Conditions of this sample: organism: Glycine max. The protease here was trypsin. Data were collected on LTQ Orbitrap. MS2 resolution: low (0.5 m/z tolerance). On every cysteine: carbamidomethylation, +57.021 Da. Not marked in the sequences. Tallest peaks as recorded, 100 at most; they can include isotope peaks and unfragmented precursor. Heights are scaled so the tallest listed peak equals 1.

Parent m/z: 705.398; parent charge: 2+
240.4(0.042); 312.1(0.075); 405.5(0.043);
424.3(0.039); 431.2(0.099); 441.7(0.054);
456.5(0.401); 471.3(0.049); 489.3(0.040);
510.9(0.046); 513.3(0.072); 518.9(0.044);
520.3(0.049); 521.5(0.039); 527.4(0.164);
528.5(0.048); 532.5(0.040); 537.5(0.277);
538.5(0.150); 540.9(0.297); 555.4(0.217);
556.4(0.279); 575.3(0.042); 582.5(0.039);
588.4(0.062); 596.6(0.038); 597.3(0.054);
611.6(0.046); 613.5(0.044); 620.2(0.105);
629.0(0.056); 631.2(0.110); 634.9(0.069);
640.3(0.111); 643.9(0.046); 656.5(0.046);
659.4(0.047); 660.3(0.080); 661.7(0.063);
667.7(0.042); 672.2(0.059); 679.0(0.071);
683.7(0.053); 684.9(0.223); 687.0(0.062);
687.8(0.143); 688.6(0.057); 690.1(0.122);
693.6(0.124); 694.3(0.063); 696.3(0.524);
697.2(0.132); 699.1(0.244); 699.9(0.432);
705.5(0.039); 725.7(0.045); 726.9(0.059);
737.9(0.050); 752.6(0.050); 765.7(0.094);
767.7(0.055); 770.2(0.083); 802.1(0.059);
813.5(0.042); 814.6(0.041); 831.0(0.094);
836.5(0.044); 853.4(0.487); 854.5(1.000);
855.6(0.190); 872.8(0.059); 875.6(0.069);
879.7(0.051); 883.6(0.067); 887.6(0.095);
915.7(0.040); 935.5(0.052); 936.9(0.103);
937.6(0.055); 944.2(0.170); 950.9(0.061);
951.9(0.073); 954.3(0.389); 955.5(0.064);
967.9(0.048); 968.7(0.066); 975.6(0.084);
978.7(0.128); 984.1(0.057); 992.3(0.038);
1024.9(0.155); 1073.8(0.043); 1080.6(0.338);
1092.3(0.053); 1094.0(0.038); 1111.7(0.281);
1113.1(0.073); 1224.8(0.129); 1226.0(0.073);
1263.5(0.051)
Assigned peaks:
  456.5 y4
  527.4 y5
  640.3 y6
  1080.6 y10
  540.9 y10^2
  770.2 b7
  883.6 b8
  954.3 b9
  696.3 precursor-H2O^2
  528.5 y5+i
ID: DTLPDDLLAPVLK (high)
PTMs: none
Formula: C64H108N14O21
Share of listed intensity explained: 21%
Order not shown by the fragments: D1-L3, P4-L7, P10-K13